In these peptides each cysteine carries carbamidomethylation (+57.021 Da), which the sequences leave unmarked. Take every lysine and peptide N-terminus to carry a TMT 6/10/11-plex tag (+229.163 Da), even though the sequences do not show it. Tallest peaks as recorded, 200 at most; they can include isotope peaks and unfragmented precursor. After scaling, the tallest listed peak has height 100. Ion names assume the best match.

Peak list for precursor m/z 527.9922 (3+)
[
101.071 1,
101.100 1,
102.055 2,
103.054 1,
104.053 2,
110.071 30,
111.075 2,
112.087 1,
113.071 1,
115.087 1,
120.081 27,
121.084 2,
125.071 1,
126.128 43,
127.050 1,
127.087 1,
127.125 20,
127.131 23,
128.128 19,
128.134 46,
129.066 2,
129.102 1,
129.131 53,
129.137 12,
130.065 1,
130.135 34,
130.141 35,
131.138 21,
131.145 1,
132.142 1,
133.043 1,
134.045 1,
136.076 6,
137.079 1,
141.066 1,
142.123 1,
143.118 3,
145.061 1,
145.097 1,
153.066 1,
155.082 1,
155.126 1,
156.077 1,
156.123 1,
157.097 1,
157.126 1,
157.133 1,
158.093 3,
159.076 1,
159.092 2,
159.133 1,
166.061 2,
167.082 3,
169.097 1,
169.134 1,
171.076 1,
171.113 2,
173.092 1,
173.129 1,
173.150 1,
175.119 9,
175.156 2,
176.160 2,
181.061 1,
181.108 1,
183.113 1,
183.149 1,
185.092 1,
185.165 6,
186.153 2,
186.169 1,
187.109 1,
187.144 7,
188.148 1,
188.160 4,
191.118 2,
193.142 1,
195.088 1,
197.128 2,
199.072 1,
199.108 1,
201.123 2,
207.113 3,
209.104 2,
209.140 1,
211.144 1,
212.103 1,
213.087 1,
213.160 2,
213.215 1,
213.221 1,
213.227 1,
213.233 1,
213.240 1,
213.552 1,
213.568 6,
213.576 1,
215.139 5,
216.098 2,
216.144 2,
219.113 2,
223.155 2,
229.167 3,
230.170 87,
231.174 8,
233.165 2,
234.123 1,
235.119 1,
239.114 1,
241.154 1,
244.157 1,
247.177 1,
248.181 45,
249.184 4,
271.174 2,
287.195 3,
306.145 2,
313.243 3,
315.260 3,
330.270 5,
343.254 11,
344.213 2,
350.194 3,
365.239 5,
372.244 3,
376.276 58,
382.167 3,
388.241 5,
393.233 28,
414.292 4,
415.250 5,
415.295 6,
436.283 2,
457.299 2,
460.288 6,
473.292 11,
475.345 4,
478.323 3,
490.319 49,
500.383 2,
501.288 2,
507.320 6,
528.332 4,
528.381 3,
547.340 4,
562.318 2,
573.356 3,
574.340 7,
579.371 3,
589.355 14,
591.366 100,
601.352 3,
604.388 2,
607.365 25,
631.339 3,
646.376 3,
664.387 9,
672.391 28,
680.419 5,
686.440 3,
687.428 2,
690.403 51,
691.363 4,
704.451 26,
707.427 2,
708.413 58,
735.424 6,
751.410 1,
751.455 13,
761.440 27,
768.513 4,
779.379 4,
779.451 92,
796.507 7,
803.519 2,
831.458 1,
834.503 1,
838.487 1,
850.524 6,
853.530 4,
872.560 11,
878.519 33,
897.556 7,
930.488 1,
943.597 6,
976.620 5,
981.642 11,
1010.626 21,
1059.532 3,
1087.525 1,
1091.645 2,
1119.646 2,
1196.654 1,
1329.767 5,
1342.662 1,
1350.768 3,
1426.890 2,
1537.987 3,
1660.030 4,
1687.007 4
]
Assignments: 126.128 [reporter]; 127.125 [reporter]; 127.131 [reporter]; 128.128 [reporter]; 128.134 [reporter]; 129.131 [reporter]; 129.137 [reporter]; 130.135 [reporter]; 130.141 [reporter]; 131.138 [reporter]; 131.145 [reporter]; 132.142 [reporter 13C]; 136.076 [imm Y]; 137.079 [imm Y 13C]; 143.118 [int AV-CO]; 145.097 [int TA-CO]; 155.082 [int TA-H2O]; 171.113 [int AV]; 173.092 [int TA]; 185.165 [int VI-CO]; 186.169 [int VI-CO 13C]; 187.144 [int LT-CO]; 188.148 [int LT-CO 13C]; 197.128 [int LT-H2O]; 213.160 [int VI]; 215.139 [int LT]; 216.098 [int TN]; 230.170 [whole tag]; 231.174 [whole tag 13C]; 344.213 [y4-NH3++]; 365.239 [a1]; 376.276 [y1]; 393.233 [b1]; 473.292 [y2-NH3]; 478.323 [a2]; 490.319 [y2]; 573.356 [y3-H2O]; 574.340 [y3-NH3]; 579.371 [a3]; 589.355 [b3-H2O]; 591.366 [y3]; 607.365 [b3]; 680.419 [a4]; 686.440 [y4-H2O]; 687.428 [y4-NH3]; 690.403 [b4-H2O]; 704.451 [y4]; 708.413 [b4]; 751.455 [a5]; 761.440 [b5-H2O]; 779.451 [b5]; 803.519 [y5]; 850.524 [a6]; 878.519 [b6]
Rank 1: YLTTAVITNK [99%]
PTMs: only the fixed ones; Elemental formula: C67[13C]8H126N14[15N]2O20; Error: +0.3 ppm; Matched intensity: 69%; Source protein: Eukaryotic translation initiation factor 3 subunit E (EIF3E, P60228); Residues: 256-265; Species: Homo sapiens; Observed mass: 1580.955 Da; Order not fixed by the main ion series: L2-T3

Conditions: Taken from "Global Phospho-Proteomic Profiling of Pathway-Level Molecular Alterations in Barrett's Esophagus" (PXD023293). Sample source (organism): Homo sapiens. Sample details: material: esophageal biopsy; multiplexed: Barrett's esophagus, paired adjacent normal and non-Barrett's control biopsies. Digestion enzyme: trypsin. Data acquired on Q Exactive HF-X. The software merged each recognised isotope cluster into one peak at charge 1.